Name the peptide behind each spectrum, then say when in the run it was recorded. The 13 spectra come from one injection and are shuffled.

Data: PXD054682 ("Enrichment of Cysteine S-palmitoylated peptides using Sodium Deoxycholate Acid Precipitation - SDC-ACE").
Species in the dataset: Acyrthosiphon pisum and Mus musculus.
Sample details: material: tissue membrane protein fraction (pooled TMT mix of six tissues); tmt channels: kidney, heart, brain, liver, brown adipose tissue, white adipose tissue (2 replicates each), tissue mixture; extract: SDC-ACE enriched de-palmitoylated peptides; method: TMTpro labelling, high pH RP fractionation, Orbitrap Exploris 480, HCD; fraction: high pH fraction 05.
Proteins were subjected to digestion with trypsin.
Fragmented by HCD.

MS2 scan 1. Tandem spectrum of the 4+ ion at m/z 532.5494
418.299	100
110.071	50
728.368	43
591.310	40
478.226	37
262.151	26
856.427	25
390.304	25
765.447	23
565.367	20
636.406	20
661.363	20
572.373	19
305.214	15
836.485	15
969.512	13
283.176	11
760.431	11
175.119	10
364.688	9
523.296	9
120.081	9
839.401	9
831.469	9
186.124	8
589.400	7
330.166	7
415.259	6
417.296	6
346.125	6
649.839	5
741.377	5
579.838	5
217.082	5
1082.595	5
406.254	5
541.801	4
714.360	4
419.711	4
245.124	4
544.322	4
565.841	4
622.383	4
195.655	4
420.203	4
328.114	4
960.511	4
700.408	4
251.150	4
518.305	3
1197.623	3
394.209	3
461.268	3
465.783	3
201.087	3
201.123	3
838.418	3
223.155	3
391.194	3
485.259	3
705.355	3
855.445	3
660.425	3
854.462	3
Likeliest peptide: IPGK[TMTpro]ETDLLQHLSESR (0.99)
What each peak is:
175.119	y1
262.151	y2
391.194	y3
478.226	y4
591.310	y5
728.368	y6
364.688	y6++
856.427	y7
969.512	y8
485.259	y8++
1082.595	y9
541.801	y9++
1197.623	y10
649.839	y11++
714.360	y12++
415.259	b5++
465.783	b6++
523.296	b7++
579.838	b8++
700.408	b10++
245.124	y2-NH3
838.418	y7-H2O
839.401	y7-NH3
419.711	y7-H2O++
420.203	y7-NH3++
705.355	y12-H2O++
406.254	b5-H2O++
760.431	b11-NH3++
201.123	int(LS)
217.082	int(TD)
223.155	int(HL-CO)
251.150	int(HL)
328.114	int(ETD-H2O)
330.166	int(TDL)
346.125	int(ETD)
110.071	Imm-H
305.214	intact tag
Elution time: 67.6 minutes

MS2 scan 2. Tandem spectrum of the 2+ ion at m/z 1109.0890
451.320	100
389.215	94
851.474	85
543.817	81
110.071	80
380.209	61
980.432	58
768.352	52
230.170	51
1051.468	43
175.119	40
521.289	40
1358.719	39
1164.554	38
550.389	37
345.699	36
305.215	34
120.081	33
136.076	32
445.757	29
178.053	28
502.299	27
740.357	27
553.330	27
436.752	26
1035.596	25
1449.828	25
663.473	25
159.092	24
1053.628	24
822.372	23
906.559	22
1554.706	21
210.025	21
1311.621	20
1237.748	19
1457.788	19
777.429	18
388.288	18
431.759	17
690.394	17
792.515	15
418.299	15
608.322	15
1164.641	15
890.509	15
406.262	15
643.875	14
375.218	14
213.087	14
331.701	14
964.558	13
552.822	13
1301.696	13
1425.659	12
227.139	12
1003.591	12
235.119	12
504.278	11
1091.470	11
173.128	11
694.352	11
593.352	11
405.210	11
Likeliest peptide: [TMTpro]-TDSC[Carbamidomethyl]PDALFNELVK[TMTpro] (0.99)
What each peak is:
451.320	y1
550.389	y2
663.473	y3
792.515	y4
906.559	y5
1053.628	y6
1237.748	y8
1449.828	y10
406.262	b1
521.289	b2
608.322	b3
768.352	b4
980.432	b6
1051.468	b7
1164.554	b8
1311.621	b9
1425.659	b10
1554.706	b11
740.357	a4
120.081	Imm-F
305.215	intact tag
Elution time: 87.2 minutes

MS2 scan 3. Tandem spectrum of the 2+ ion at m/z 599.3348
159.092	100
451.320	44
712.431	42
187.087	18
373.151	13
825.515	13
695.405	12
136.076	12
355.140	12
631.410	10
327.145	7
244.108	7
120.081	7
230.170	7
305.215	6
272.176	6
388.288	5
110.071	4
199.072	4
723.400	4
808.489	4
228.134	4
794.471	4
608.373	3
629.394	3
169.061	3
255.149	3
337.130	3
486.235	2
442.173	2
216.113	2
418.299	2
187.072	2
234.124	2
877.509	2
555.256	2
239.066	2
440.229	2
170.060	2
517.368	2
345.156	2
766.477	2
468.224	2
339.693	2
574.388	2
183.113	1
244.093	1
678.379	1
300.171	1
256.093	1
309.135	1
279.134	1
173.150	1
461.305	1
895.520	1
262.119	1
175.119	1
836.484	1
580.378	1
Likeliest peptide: EGWLNFK[TMTpro] (0.90)
What each peak is:
451.320	y1
712.431	y3
825.515	y4
187.072	b2
373.151	b3
486.235	b4
580.378	y2-H2O
695.405	y3-NH3
808.489	y4-NH3
169.061	b2-H2O
355.140	b3-H2O
468.224	b4-H2O
345.156	a3
216.113	int(GW-CO)
228.134	int(LN)
234.124	int(NF-CO)
244.108	int(GW)
262.119	int(NF)
272.176	int(WL-CO)
300.171	int(WL)
120.081	Imm-F
159.092	Imm-W
305.215	intact tag
Elution time: 75.5 minutes

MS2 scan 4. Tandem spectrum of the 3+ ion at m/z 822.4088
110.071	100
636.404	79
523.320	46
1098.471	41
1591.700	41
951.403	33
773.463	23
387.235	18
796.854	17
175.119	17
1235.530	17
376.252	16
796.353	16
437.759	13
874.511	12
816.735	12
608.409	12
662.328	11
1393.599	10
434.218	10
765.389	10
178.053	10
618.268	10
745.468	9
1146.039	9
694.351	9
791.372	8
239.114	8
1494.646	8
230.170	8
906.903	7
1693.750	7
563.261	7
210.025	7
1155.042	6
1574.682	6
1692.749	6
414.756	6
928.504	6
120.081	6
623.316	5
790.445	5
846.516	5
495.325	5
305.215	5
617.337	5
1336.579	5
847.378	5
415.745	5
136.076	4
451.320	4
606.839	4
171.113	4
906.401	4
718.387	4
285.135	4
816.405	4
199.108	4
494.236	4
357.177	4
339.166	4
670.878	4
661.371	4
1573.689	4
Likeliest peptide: [TMTpro]-AFIHTPTGTHFC[Carbamidomethyl]EVEQMR (0.99)
What each peak is:
175.119	y1
434.218	y3
563.261	y4
662.328	y5
791.372	y6
951.403	y7
1098.471	y8
1235.530	y9
618.268	y9++
1336.579	y10
1393.599	y11
1494.646	y12
1591.700	y13
796.353	y13++
1692.749	y14
376.252	b1
523.320	b2
636.404	b3
773.463	b4
387.235	b4++
874.511	b5
437.759	b5++
1146.039	b17++
1573.689	y13-H2O
1574.682	y13-NH3
906.401	y15-H2O++
606.839	b9-H2O++
495.325	a2
608.409	a3
745.468	a4
846.516	a5
816.405	precursor-H2O+++
816.735	precursor-NH3+++
171.113	int(TP-CO)
199.108	int(TP)
239.114	int(HT)
285.135	int(HF)
339.166	int(VEQ-H2O)
357.177	int(VEQ)
494.236	int(PTGTH)
110.071	Imm-H
120.081	Imm-F
305.215	intact tag
796.854	y13++ 13C
906.903	y15-H2O++ 13C
1693.750	y14 13C
Elution time: 63.3 minutes

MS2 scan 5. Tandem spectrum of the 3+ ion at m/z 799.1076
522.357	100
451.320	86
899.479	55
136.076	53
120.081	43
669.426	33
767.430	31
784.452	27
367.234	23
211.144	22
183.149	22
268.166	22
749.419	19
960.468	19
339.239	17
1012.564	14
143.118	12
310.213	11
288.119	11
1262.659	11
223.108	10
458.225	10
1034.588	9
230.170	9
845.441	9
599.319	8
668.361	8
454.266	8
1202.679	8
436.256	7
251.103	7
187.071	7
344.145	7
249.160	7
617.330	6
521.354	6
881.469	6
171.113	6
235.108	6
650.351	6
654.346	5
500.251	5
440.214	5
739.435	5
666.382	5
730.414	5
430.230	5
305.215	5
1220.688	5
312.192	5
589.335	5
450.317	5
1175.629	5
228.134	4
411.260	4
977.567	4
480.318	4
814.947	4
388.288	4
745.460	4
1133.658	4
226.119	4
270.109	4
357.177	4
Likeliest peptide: GIGETPIVPLGVSYIDDFAK[TMTpro] (0.99)
What each peak is:
451.320	y1
522.357	y2
669.426	y3
784.452	y4
899.479	y5
1012.564	y6
1175.629	y7
1262.659	y8
814.947	y12++
171.113	b2
228.134	b3
357.177	b4
458.225	b5
668.361	b7
767.430	b8
977.567	b10
1034.588	b11
1133.658	b12
1220.688	b13
881.469	y5-H2O
440.214	b5-H2O
650.351	b7-H2O
749.419	b8-H2O
1202.679	b13-H2O
143.118	a2
430.230	a5
739.435	a8
183.149	int(PI-CO)
187.071	int(GE)
211.144	int(PI)
223.108	int(SY-CO)
251.103	int(SY)
268.166	int(PLG)
270.109	int(GET-H2O)
288.119	int(GET)
310.213	int(PIV)
312.192	int(TPI)
344.145	int(IDD)
367.234	int(VPLG)
411.260	int(TPIV)
454.266	int(PLGVS)
617.330	int(PLGVSY)
120.081	Imm-F
136.076	Imm-Y
305.215	intact tag
Elution time: 91.2 minutes

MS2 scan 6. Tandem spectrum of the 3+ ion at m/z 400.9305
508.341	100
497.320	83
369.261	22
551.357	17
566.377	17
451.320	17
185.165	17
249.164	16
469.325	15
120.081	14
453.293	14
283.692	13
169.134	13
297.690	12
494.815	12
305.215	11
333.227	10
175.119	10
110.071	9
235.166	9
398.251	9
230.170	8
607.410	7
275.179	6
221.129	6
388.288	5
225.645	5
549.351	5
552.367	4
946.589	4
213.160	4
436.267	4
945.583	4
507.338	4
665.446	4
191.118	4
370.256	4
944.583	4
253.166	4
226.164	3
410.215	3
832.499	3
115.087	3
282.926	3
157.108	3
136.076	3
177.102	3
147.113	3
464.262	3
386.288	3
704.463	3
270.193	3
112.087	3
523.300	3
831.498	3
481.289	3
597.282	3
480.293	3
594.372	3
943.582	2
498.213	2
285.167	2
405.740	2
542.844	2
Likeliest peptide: VLRQPVGK[TMTpro] (0.99)
What each peak is:
451.320	y1
226.164	y1++
508.341	y2
607.410	y3
704.463	y4
494.815	y6++
551.357	y7++
213.160	b2
369.261	b3
497.320	b4
249.164	b4++
594.372	b5
297.690	b5++
542.844	y7-NH3++
480.293	b4-NH3
185.165	a2
469.325	a4
566.377	a5
270.193	int(LR)
285.167	int(RQ)
398.251	int(LRQ)
481.289	int(RQPV)
112.087	Imm-R-NH3
305.215	intact tag
Elution time: 37.6 minutes

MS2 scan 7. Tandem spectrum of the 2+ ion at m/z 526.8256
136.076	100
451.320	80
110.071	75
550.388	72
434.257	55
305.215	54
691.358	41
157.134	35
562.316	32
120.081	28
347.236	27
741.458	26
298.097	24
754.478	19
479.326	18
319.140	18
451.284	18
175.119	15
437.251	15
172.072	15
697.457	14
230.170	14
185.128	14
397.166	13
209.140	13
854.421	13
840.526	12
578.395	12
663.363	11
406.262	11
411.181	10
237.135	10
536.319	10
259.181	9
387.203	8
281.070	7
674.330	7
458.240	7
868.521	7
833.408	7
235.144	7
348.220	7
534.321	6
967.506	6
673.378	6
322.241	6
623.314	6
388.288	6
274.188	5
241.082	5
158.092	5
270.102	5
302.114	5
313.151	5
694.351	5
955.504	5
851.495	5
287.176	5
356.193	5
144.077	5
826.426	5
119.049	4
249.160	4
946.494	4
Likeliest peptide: ALNGFVK[TMTpro] (0.98)
What each peak is:
451.320	y1
550.388	y2
697.457	y3
754.478	y4
868.521	y5
185.128	b2
356.193	b4
851.495	y5-NH3
157.134	a2
319.140	int(NGF)
120.081	Imm-F
305.215	intact tag
Elution time: 57.8 minutes

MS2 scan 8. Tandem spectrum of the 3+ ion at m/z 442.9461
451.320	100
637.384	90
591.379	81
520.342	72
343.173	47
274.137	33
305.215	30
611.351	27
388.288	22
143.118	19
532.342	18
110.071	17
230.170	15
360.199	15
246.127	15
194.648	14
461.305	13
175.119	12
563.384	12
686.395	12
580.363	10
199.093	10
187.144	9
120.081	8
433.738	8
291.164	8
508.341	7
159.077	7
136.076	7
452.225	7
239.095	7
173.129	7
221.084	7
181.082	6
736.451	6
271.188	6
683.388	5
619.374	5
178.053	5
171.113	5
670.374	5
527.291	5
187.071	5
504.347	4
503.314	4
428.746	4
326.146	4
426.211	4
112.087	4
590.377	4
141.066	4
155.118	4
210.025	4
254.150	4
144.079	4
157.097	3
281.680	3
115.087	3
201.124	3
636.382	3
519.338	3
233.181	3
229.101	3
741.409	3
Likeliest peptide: SK[TMTpro]AVGEK[TMTpro] (0.98)
What each peak is:
451.320	y1
580.363	y2
637.384	y3
736.451	y4
520.342	b2
591.379	b3
281.680	y2-H2O++
619.374	y3-H2O
503.314	b2-NH3
563.384	a3
143.118	int(AV-CO)
157.097	int(VG)
159.077	int(GE-CO)
171.113	int(AV)
187.071	int(GE)
504.347	int(K[TMTpro]A)
305.215	intact tag
Elution time: 36.1 minutes

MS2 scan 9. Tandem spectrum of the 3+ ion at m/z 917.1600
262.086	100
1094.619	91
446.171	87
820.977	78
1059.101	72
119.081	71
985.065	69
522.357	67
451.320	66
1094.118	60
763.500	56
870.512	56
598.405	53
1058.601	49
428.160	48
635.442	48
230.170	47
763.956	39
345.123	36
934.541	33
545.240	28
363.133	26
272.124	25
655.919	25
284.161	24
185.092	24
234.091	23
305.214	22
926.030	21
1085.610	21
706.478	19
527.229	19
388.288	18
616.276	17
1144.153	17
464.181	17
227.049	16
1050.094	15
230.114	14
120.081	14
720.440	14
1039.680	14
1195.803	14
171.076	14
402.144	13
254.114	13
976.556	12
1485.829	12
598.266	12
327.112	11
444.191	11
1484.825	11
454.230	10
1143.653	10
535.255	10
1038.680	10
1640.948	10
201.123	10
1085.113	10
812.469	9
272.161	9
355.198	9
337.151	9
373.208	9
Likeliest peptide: TC[Carbamidomethyl]TTVAFTQVNSEDK[TMTpro]GALAK[TMTpro] (0.99)
What each peak is:
451.320	y1
522.357	y2
635.442	y3
706.478	y4
763.500	y5
1195.803	y6
598.405	y6++
655.919	y7++
720.440	y8++
763.956	y9++
1640.948	y10
820.977	y10++
870.512	y11++
934.541	y12++
985.065	y13++
1058.601	y14++
1094.118	y15++
1143.653	y16++
262.086	b2
363.133	b3
464.181	b4
812.469	y10-NH3++
926.030	y12-NH3++
976.556	y13-NH3++
1050.094	y14-NH3++
1085.113	y15-H2O++
1085.610	y15-NH3++
345.123	b3-H2O
446.171	b4-H2O
545.240	b5-H2O
616.276	b6-H2O
234.091	a2
201.123	int(TV)
230.114	int(TQ)
272.161	int(TVA)
373.208	int(TTVA)
120.081	Imm-F
305.214	intact tag
1059.101	y14++ 13C
1094.619	y15++ 13C
1144.153	y16++ 13C
Elution time: 65.1 minutes

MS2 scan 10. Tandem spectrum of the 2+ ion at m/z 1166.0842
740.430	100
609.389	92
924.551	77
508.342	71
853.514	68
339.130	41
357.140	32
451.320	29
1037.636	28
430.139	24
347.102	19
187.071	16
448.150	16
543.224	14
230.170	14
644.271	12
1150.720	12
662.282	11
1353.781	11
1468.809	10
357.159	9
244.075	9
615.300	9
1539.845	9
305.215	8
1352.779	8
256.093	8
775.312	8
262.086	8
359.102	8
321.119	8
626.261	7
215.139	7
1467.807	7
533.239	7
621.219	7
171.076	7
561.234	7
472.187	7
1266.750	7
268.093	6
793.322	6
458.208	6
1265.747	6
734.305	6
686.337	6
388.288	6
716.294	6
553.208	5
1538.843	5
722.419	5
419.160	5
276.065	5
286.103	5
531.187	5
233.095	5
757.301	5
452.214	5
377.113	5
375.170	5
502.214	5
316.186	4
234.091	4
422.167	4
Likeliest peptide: ADC[Carbamidomethyl]TITMADSDLLALMTGK[TMTpro] (0.99)
What each peak is:
451.320	y1
508.342	y2
609.389	y3
740.430	y4
853.514	y5
924.551	y6
1037.636	y7
1150.720	y8
1265.747	y9
1352.779	y10
1467.807	y11
1538.843	y12
187.071	b2
347.102	b3
448.150	b4
561.234	b5
662.282	b6
793.322	b7
722.419	y4-H2O
430.139	b4-H2O
543.224	b5-H2O
644.271	b6-H2O
775.312	b7-H2O
533.239	a5
215.139	int(TI)
233.095	int(TM)
234.091	int(C[Carbamidomethyl]T-CO)
244.075	int(C[Carbamidomethyl]T-H2O)
262.086	int(C[Carbamidomethyl]T)
276.065	int(DC[Carbamidomethyl])
316.186	int(TIT)
357.159	int(C[Carbamidomethyl]TI-H2O)
359.102	int(DC[Carbamidomethyl]T-H2O)
375.170	int(C[Carbamidomethyl]TI)
377.113	int(DC[Carbamidomethyl]T)
419.160	int(TMAD)
305.215	intact tag
1266.750	y9 13C
1353.781	y10 13C
1468.809	y11 13C
1539.845	y12 13C
Elution time: 92.7 minutes

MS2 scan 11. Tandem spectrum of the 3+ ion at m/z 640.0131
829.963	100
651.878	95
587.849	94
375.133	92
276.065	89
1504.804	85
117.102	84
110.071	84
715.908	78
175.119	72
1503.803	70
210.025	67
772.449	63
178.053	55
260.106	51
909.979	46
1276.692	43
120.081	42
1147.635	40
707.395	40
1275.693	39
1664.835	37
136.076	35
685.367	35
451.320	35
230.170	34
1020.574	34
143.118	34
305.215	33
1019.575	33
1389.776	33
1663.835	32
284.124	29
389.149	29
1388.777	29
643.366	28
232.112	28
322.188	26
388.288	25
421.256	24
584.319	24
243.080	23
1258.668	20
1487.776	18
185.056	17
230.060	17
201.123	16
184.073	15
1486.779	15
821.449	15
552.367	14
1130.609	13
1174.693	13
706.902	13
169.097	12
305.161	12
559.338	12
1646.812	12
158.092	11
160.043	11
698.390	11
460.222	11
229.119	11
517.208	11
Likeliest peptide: VC[Carbamidomethyl]DLQQGK[TMTpro]TYVFR (0.99)
What each peak is:
175.119	y1
322.188	y2
421.256	y3
584.319	y4
685.367	y5
559.338	y6++
1174.693	y7
587.849	y7++
651.878	y8++
715.908	y9++
772.449	y10++
829.963	y11++
909.979	y12++
260.106	b2
375.133	b3
158.092	y1-NH3
305.161	y2-NH3
643.366	y8-NH3++
706.902	y9-H2O++
707.395	y9-NH3++
821.449	y11-NH3++
232.112	a2
201.123	int(DL-CO)
229.119	int(DL)
276.065	int(C[Carbamidomethyl]D)
389.149	int(C[Carbamidomethyl]DL)
517.208	int(C[Carbamidomethyl]DLQ)
120.081	Imm-F
136.076	Imm-Y
305.215	intact tag
Elution time: 59.8 minutes

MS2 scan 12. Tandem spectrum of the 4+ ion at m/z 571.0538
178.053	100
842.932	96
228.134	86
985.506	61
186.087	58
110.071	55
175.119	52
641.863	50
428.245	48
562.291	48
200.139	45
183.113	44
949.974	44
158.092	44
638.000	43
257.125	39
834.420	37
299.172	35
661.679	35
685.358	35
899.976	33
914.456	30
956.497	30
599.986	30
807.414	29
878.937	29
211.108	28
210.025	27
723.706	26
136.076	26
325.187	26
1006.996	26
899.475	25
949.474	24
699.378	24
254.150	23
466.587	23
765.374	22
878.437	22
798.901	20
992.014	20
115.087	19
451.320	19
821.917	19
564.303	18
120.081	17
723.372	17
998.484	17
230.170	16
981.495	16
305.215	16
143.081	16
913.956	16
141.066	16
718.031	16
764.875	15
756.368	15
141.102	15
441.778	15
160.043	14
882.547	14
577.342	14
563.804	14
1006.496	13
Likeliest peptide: INAANIATDDERDK[TMTpro]FAGR (0.99)
What each peak is:
175.119	y1
882.547	y5
441.778	y5++
577.342	y7++
641.863	y8++
428.245	y8+++
699.378	y9++
466.587	y9+++
807.414	y11++
842.932	y12++
562.291	y12+++
899.475	y13++
599.986	y13+++
956.497	y14++
638.000	y14+++
992.014	y15++
661.679	y15+++
685.358	y16+++
723.372	y17+++
228.134	b2
299.172	b3
158.092	y1-NH3
798.901	y11-NH3++
834.420	y12-NH3++
211.108	b2-NH3
981.495	b15-NH3++
200.139	a2
115.087	int(AA-CO)
143.081	int(AA)
186.087	int(NA)
257.125	int(NAA)
120.081	Imm-F
305.215	intact tag
723.706	y17+++ 13C
899.976	y13++ 13C
Elution time: 53.7 minutes

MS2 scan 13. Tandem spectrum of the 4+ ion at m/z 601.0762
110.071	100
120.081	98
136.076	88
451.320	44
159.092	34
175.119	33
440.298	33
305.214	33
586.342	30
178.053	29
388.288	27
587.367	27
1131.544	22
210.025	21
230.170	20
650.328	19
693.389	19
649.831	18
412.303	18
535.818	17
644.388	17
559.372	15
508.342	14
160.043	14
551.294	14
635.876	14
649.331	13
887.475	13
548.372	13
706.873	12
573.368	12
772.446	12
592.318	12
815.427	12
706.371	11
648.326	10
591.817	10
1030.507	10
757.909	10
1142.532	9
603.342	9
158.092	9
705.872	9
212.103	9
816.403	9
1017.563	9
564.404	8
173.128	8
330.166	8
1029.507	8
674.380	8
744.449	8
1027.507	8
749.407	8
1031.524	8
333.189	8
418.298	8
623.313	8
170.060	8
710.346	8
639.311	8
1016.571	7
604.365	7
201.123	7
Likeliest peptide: RIGIFGQDEDVTSK[TMTpro]AFTGR (0.99)
What each peak is:
175.119	y1
333.189	y3
551.294	y5
535.818	y7++
586.342	y8++
635.876	y9++
693.389	y10++
757.909	y11++
815.427	y12++
440.298	b4
587.367	b5
644.388	b6
772.446	b7
887.475	b8
1131.544	b10
158.092	y1-NH3
412.303	a4
559.372	a5
744.449	a7
120.081	Imm-F
305.214	intact tag
Elution time: 65.8 minutes